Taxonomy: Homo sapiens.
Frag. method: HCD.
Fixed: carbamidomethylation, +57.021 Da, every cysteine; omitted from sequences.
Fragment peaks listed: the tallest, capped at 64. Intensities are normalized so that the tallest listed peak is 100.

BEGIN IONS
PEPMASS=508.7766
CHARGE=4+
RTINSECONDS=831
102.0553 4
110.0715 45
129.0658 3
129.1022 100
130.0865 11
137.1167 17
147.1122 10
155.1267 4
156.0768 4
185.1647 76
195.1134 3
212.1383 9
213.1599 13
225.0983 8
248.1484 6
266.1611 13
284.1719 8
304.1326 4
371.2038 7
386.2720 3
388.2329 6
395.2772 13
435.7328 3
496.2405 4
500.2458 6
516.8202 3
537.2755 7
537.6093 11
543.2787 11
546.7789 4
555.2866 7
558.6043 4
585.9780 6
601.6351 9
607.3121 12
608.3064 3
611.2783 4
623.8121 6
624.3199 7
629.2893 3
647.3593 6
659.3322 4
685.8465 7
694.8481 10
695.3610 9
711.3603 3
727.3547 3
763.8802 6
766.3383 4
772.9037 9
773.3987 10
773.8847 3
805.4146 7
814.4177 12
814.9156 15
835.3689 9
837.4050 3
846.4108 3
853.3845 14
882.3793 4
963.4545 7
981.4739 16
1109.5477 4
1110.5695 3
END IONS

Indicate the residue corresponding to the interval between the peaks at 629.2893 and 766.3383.
The residue mass of histidine (H) is 137.0589, which matches the gap of 137.0490.

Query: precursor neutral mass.
It is 2031.077 Da, since (m/z − 1.00728) × 4 gives that value.

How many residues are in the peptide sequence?
The peptide has 18 residues.

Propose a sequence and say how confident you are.
VIKM[+15.9949]GVAAHKKSHEESHK
Match confidence: very high

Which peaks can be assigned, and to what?
mz,ion
129.1022,y1-H2O
185.1647,a2
110.0715,imm(H)
981.4739,y8
814.9156,y15-CH4SO^2 13C
853.3845,y7
266.1611,y2-H2O
213.1599,b2
607.3121,y16^3
814.4177,y15-CH4SO^2
130.0865,y1-NH3
694.8481,y12^2
147.1122,y1
773.3987,y14^2 13C
835.3689,y7-H2O
772.9037,y14^2
284.1719,y2
225.0983,int(SH)
963.4545,y8-H2O
685.8465,y12-H2O^2
371.2038,y3
555.2866,y9^2
763.8802,y14-H2O^2
623.8121,y10^2
500.2458,y4
659.3322,y11^2
546.7789,y9-NH3^2
766.3383,y6
1109.5477,y9
102.0553,imm(E)
611.2783,y5-H2O
304.1326,int(M[+15.9949]GV)
837.4050,y15-H2O^2
846.4108,y15^2
629.2893,y5

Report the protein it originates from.
Protein S100-A8 (S100A8, P05109), residues 75 to 92.

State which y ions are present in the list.
y1, y2, y3, y4, y5, y6, y7, y8, y9, y10, y11, y12, y14, y15 and y16.

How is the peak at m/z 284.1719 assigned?
It is y2 at m/z 284.1719: the last 2 residues (HK), charge 1+.